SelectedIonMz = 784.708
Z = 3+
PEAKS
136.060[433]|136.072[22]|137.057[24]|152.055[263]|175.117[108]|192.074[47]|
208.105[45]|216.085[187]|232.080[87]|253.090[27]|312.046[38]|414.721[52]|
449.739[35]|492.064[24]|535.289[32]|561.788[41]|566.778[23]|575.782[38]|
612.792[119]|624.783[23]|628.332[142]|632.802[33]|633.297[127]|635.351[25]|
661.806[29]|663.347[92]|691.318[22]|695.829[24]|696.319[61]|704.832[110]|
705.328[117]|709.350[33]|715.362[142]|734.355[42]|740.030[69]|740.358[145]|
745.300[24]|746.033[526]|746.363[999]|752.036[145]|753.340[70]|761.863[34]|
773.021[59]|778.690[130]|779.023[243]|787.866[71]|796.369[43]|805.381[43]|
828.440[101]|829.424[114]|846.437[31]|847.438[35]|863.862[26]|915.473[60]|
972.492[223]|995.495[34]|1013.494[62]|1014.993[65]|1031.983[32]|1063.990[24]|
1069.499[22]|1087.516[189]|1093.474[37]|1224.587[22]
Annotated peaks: 175.117: y1 +R, 628.332: y5, 715.362: y6 +S, 828.440: y7 +L, 414.721: y7++, 915.473: y8 +S, 972.492: y9 +G, 1087.516: y10 +D, 1224.587: y11 +H, 612.792: y11++, 704.832: y13++ +PS, 1063.990: y19++, 633.297: b11++, 1031.983: b19++, 137.057: y2-NH3++, 1069.499: y10-H2O, 695.829: y13-H2O++, 696.319: y13-NH3++, 787.866: y15-H3PO4++, 1014.993: y19-H3PO4++, 208.105: b2-H2O, 535.289: b5-NH3, 663.347: b6-NH3, 846.437: b8-H3PO4, 624.783: b11-NH3++, 752.036: p-H3PO4+++, 778.690: p-H2O+++, 779.023: p-NH3+++, 705.328: y13++ isotope
Leading candidate: QPGLRQPS(+79.97)PSHDGSLSPLQDR
Estimated confidence: 0.80
Alternative assignments: QPGLRQPSPS(+79.97)HDGSLSPLQDR (0.20)
Same sequence; the site is what is uncertain.

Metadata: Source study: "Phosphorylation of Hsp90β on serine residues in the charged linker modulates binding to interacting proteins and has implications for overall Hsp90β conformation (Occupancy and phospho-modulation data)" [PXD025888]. organism=Homo sapiens. The experiment used Orbitrap Fusion as its mass spectrometer.